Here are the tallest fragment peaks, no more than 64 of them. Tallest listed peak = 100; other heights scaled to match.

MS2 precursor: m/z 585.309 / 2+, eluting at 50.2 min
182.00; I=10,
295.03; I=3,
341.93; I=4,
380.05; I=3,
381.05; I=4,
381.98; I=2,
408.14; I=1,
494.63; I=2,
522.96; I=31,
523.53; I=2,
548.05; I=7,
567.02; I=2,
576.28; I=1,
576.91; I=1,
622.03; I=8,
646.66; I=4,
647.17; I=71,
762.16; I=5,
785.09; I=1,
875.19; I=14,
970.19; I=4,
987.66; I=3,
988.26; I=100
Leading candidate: LGVDYVDLLY (very high)
Mods: none
Molecular formula: C56H84N10O17
Theoretical neutral mass: 1168.6016 Da
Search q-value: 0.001
Termini: one end was not made by the enzyme
Fragment ions: 988.26 = b9, 647.17 = b6, 522.96 = y4, 875.19 = b8, 182.00 = y1, 622.03 = y5, 548.05 = b5, 762.16 = b7, 970.19 = b9-18, 295.03 = y2, 408.14 = y3

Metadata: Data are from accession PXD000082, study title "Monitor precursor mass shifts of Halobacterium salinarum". Species listed for the study: Halobacterium salinarum and Homo sapiens. Recorded for this sample: strain: NRC-1; material: gas vesicle-depleted cell lysate; medium: complex Halobacterium medium with trace metals (CM+). The digesting enzyme was trypsin. Instrument = LTQ Orbitrap; fragmentation = CID. Expect fragment mass errors of up to 0.5 m/z.